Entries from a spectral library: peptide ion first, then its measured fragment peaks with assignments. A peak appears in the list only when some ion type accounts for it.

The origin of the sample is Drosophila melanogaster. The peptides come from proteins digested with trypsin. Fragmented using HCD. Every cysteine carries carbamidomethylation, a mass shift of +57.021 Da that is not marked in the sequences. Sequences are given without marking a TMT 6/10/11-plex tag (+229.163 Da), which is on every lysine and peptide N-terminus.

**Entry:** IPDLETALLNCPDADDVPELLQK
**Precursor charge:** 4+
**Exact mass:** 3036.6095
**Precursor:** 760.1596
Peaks
133.043:11% <imm(C(cam))>
185.093:10% <internal-PD-CO>
187.072:7% <internal-DA>
199.108:34% <internal-PE-CO>
213.087:45% <internal-PD>
227.103:73% <internal-PE>
228.135:9% <internal-LN>
230.170:46% <whole tag>
275.081:13% <internal-NC>
284.125:20% <internal-PDA>
302.099:8% <internal-DAD>
315.260:15% <a1>
326.172:8% <internal-PDL>
340.187:36% <internal-PEL>
343.255:34% <b1>
373.119:11% <internal-CPD>
376.277:66% <y1>
388.166:7% <internal-LNC>
399.152:31% <internal-PDAD>
417.127:6% <internal-DADD>
478.804:10% <y6++>
486.326:7% <y2-H2O>
487.309:22% <y2-NH3>
504.336:100% <y2>
514.179:52% <internal-PDADD>
555.336:54% <b3>
613.248:9% <internal-PDADDV>
617.421:64% <y3>
668.420:47% <b4>
730.505:30% <y4>
797.464:45% <b5>
859.547:12% <y5>
880.500:24% <b6-H2O>
898.512:20% <b6>
941.554:10% <a7>
951.538:9% <b7-H2O>
956.601:77% <y6>
969.549:63% <b7>
1055.666:7% <y7>
1082.633:34% <b8>
1195.716:10% <b9>
1196.719:12% <b9 isotope>
1309.757:7% <b10>
How sure: 0.99